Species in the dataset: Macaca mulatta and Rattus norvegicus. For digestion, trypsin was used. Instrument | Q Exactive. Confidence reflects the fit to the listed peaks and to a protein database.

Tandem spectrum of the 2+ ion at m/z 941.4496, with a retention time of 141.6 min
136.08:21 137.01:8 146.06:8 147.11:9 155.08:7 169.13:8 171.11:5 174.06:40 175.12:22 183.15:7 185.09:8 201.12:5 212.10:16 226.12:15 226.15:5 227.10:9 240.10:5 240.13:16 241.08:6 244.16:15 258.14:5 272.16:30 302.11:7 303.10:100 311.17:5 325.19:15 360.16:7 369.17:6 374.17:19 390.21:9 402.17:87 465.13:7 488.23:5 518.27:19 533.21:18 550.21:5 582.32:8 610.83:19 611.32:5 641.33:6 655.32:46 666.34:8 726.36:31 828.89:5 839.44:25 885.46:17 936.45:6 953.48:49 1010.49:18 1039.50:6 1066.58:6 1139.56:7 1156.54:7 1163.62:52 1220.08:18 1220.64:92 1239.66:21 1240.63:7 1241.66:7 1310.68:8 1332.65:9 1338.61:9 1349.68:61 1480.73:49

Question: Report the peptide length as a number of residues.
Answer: It contains 16 residues.

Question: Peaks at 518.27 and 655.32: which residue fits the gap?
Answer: The spacing of 137.05 matches histidine (H), whose residue mass is 137.06.

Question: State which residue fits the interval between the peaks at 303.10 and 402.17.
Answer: Taking the difference yields 99.07, in agreement with valine (V), residue mass 99.07.

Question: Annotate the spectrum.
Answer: 175.12 [y1 +R] | 390.21 [y3 +QS] | 518.27 [y4 +Q] | 655.32 [y5 +H] | 726.36 [y6 +A] | 839.44 [y7 +L] | 953.48 [y8 +N] | 1066.58 [y9 +L] | 1163.62 [y10 +P] | 582.32 [y10++] | 1220.64 [y11 +G] | 610.83 [y11++] | 1349.68 [y12 +E] | 1480.73 [y13 +M] | 174.06 [b1 +[Acetyl]-M] | 303.10 [b2 +E] | 402.17 [b3 +V] | 533.21 [b4 +M] | 1156.54 [b10] | 936.45 [y8-NH3] | 1332.65 [y12-NH3] | 666.34 [y12-H2O++] | 146.06 [a1] | 374.17 [a3] | 155.08 [internal-GP] | 325.19 [internal-PLN] | 360.16 [internal-EVM]

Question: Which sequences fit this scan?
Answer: [Acetyl]-MEVMEGPLNLAHQQSR, probability 0.99

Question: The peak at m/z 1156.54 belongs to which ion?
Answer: Peak at m/z 1156.54, assigned b10: the first 10 residues (MEVMEGPLNL), charge 1+.